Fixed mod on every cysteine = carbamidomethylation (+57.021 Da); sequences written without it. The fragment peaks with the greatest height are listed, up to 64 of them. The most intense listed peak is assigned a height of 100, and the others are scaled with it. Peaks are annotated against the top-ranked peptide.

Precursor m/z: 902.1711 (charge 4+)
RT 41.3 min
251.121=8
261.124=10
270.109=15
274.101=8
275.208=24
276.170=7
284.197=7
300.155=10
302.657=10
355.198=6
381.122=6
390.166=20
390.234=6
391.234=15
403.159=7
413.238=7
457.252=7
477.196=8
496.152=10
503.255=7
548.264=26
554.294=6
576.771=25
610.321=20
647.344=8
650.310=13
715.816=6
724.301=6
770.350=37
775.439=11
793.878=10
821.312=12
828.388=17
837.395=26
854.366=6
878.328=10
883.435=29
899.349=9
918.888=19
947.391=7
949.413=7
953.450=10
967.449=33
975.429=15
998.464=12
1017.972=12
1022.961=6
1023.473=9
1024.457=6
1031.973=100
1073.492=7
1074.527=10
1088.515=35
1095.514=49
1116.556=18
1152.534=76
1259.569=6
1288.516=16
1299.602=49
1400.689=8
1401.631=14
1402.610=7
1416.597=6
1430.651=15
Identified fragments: 275.208 -> y2 +KK, 390.234 -> y3 +D, 610.321 -> y5 +GY, 770.350 -> y6 +C, 883.435 -> y7 +I, 998.464 -> y8 +D, 1095.514 -> y9 +P, 548.264 -> y9++, 1152.534 -> y10 +G, 576.771 -> y10++, 1299.602 -> y11 +F, 650.310 -> y11++, 1430.651 -> y12 +M, 284.197 -> b3 +LLG, 413.238 -> b4 +E, 647.344 -> b6 +SF, 775.439 -> b7 +K, 1116.556 -> b10 +PED, 1400.689 -> b12 +FH, 793.878 -> b14++ +GE, 837.395 -> b15++ +S, 967.449 -> b17++ +PY, 1031.973 -> b18++ +E, 1088.515 -> b19++ +I, 828.388 -> b15-H2O++, 1022.961 -> b18-H2O++, 261.124 -> PY internal, 270.109 -> GPD internal, 274.101 -> GES internal, 276.170 -> FK internal, 300.155 -> LGE internal, 355.198 -> KPE internal, 381.122 -> CGY internal, 390.166 -> PYE internal, 477.196 -> ESPY internal, 496.152 -> CGYD internal
Likeliest peptide: LLGESFKPEDFHGESPYEIMFGPDICGYDKK
Estimated probability: 99%
Also possible: n/a
Mods: only the fixed ones | Elemental formula: C164H237N37O51S2 | Calculated mass: 3604.6531 Da | Mass error: +0.6 ppm | Bonds covered: 20 of 30 | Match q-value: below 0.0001 | Measured neutral mass: 3604.655 Da | Residues whose order the peaks leave open: L1-G3, S5-F6, P8-D10, F11-H12, G13-E14, P16-Y17, G27-Y28

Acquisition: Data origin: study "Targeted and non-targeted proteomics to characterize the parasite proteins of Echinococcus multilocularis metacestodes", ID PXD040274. The material is from Echinococcus multilocularis. Sample conditions: material: metacestode vesicle tissue; method: nanoLC C18, Q Exactive, data-dependent label-free. Digestion of the proteins employed trypsin. Fragmentation used: HCD.